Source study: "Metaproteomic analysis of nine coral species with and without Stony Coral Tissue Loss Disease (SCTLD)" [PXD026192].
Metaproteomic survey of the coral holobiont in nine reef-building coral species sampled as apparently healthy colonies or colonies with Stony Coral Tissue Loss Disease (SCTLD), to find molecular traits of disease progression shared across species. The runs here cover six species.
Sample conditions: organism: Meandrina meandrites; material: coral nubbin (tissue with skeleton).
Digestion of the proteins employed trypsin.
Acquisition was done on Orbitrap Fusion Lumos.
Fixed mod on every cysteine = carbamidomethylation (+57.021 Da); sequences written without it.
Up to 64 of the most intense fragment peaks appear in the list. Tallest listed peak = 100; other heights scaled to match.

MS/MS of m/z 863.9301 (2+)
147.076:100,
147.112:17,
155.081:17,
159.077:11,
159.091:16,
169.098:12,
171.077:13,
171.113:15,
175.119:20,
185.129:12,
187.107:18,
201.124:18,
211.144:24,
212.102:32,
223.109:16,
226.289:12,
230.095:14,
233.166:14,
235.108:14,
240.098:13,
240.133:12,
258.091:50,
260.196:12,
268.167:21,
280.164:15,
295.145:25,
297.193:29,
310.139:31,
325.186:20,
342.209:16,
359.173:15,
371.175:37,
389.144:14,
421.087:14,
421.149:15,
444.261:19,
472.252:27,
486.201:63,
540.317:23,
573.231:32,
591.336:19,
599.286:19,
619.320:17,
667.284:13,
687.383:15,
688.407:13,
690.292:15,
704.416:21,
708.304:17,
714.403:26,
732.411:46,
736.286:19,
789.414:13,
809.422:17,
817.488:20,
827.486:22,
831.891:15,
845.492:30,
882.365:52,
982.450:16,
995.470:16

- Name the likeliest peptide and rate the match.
  GPGLFFILPCIDSYQ (prob. 99%)

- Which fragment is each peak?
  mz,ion
147.076,y1
155.081,b2
212.102,b3
268.167,internal PGL
297.193,a4
310.139,y2
325.186,b4
371.175,internal LPC
444.261,a5
472.252,b5
486.201,internal PCID
573.231,internal PCIDS
619.320,b6
704.416,a7
714.403,b7-H2O
732.411,b7
827.486,b8-H2O
845.492,b8
882.365,y7

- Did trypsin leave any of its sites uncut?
  None present.